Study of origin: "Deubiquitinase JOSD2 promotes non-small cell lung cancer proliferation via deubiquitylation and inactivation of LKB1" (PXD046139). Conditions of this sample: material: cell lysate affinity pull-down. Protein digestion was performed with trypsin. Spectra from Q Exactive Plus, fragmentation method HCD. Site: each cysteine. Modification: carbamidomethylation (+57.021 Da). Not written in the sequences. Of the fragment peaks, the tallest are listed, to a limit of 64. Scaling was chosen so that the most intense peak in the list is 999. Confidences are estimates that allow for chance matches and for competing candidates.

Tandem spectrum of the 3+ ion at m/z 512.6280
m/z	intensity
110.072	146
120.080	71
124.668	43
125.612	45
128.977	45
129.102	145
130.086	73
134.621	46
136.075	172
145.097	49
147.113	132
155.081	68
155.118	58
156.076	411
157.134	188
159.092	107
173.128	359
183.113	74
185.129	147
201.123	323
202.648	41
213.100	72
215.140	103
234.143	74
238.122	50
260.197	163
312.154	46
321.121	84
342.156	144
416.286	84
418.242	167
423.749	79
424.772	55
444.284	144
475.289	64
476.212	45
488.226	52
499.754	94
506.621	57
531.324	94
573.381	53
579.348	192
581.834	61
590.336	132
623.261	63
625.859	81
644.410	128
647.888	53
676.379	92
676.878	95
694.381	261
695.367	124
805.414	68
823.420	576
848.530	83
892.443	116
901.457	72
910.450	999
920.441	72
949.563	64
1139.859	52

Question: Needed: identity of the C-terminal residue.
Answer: K (lysine).

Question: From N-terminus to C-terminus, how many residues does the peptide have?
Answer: It has 14 residues.

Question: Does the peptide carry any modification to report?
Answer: No, none.

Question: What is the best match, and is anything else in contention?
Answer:
1) LATATETYIKPISK [very strong, 99%]

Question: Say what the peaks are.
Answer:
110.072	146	?
120.080	71	?
124.668	43	?
125.612	45	?
128.977	45	?
129.102	145	y1-H2O
130.086	73	y1-NH3
134.621	46	?
136.075	172	imm Y
145.097	49	?
147.113	132	y1
155.081	68	?
155.118	58	?
156.076	411	?
157.134	188	a2
159.092	107	?
173.128	359	?
183.113	74	?
185.129	147	b2
201.123	323	?
202.648	41	?
213.100	72	?
215.140	103	?
234.143	74	y2
238.122	50	?
260.197	163	?
312.154	46	?
321.121	84	?
342.156	144	?
416.286	84	?
418.242	167	?
423.749	79	?
424.772	55	y7(2+)
444.284	144	y4
475.289	64	y8(2+)
476.212	45	?
488.226	52	?
499.754	94	?
506.621	57	precursor-H2O(3+)
531.324	94	?
573.381	53	?
579.348	192	?
581.834	61	?
590.336	132	y10(2+)
623.261	63	?
625.859	81	y11(2+)
644.410	128	?
647.888	53	?
676.379	92	y12(2+)
676.878	95	y12(2+) iso1
694.381	261	?
695.367	124	?
805.414	68	?
823.420	576	?
848.530	83	y7
892.443	116	?
901.457	72	?
910.450	999	?
920.441	72	?
949.563	64	y8
1139.859	52	?

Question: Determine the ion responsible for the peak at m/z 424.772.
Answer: m/z 424.772 = y7(2+); the last 7 residues (YIKPISK), charge 2+.